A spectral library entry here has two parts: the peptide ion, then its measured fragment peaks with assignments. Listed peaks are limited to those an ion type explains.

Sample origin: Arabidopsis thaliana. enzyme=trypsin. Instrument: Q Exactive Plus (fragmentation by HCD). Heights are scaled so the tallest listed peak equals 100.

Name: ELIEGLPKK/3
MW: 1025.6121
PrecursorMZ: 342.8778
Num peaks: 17
102.055 21 a1
129.102 100 y1-18
130.086 35 y1-17
147.113 48 y1
186.634 8 y3^2+
215.139 54 a2
225.123 8 b2-18
243.133 16 b2
257.197 5 y2-18
275.208 22 y2
300.154 8 IEG internal
327.202 29 y6-18^2+
354.249 9 y3-18
372.260 100 y3
542.365 30 y5
653.398 14 y6-18
671.408 27 y6
Chance of being right: 99%